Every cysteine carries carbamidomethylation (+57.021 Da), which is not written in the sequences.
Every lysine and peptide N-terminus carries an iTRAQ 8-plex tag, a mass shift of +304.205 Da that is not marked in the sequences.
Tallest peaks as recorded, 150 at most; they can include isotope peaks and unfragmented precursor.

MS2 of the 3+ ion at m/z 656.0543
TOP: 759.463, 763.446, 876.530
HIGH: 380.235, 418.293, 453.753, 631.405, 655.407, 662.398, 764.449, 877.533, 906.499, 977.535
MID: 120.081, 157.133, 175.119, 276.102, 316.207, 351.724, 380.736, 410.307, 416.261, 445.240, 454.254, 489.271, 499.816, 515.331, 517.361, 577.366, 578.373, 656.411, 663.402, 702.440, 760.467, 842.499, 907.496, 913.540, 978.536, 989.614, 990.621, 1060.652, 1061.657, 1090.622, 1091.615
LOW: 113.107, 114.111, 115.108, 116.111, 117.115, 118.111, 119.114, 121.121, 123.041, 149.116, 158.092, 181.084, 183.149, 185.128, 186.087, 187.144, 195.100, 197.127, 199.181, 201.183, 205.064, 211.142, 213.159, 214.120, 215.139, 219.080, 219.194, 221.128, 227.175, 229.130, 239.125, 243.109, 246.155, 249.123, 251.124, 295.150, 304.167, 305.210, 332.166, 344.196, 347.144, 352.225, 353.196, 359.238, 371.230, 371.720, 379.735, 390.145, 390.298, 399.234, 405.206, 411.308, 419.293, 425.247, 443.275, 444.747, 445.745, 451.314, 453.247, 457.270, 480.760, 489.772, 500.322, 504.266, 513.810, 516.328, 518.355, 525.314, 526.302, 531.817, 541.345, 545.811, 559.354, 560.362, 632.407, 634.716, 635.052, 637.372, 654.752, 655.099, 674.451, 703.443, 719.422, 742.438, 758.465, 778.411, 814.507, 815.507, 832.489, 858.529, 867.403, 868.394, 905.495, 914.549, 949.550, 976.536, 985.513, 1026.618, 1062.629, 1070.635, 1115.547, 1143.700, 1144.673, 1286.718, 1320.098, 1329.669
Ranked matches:
1. IVNAGM[+15.9949]AIITFVGLAR [very strong, 99%]
Chemical formula: C82[13C]7H152N23[15N]O23S; Calculated mass: 1965.1388 Da; Error: +1.1 ppm; Share of listed intensity explained: 69%; Backbone bonds with an ion: 15 of 15; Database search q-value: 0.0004; Protein: Succinate dehydrogenase [ubiquinone] cytochrome b small subunit (PTTT1_LOCUS25552, A0A8J9T6V0); Residues: 107-122; Protein's organism: Phaeodactylum tricornutum; Measured neutral mass: 1965.141 Da; Order not shown by the fragments: none
What each peak is: 113.107 -> tag reporter, 114.111 -> tag reporter, 115.108 -> tag reporter, 116.111 -> tag reporter, 117.115 -> tag reporter, 118.111 -> tag reporter, 119.114 -> tag reporter, 121.121 -> tag reporter, 157.133 -> AI-CO internal, 158.092 -> y1-NH3, 175.119 -> y1, 185.128 -> AI internal, 186.087 -> NA internal, 187.144 -> IT-CO internal, 197.127 -> IT-H2O internal, 199.181 -> II-CO internal, 205.064 -> GM[+15.9949] internal, 214.120 -> VN internal, 215.139 -> IT internal, 219.080 -> M[+15.9949]A internal, 221.128 -> TF-CO internal, 227.175 -> II internal, 229.130 -> y2-NH3, 243.109 -> NAG internal, 246.155 -> y2, 249.123 -> TF internal, 276.102 -> AGM[+15.9949] internal, 304.167 -> FVG internal, 305.210 -> intact tag, 332.166 -> M[+15.9949]AI internal, 359.238 -> y3, 390.145 -> NAGM[+15.9949] internal, 390.298 -> a1, 399.234 -> y4-NH3, 416.261 -> y4, 418.293 -> b1, 419.293 -> b1 M+1, 515.331 -> y5, 517.361 -> b2, 631.405 -> b3, 632.407 -> b3 M+1, 634.716 -> precursor-CH4SO 3+, 635.052 -> precursor-CH4SO 3+ M+1, 662.398 -> y6, 663.402 -> y6 M+1, 674.451 -> a4, 702.440 -> b4, 703.443 -> b4 M+1, 742.438 -> b5-NH3, 759.463 -> b5, 760.467 -> b5 M+1, 763.446 -> y7, 764.449 -> y7 M+1, 842.499 -> b6-CH4SO, 858.529 -> y8-H2O, 876.530 -> y8, 877.533 -> y8 M+1, 906.499 -> b6, 907.496 -> b6 M+1, 913.540 -> b7-CH4SO, 914.549 -> b7-CH4SO M+1, 977.535 -> b7, 978.536 -> b7 M+1, 989.614 -> y9, 990.621 -> y9 M+1, 1026.618 -> b8-CH4SO, 1060.652 -> y10, 1061.657 -> y10 M+1, 1062.629 -> a8, 1090.622 -> b8

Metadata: Sample organism: Phaeodactylum tricornutum. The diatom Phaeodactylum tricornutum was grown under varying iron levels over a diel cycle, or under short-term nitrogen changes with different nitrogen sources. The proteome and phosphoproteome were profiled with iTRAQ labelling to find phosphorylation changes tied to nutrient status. Experimental condition: material: cells. Digestion was done with trypsin. Recorded on LTQ Orbitrap Velos.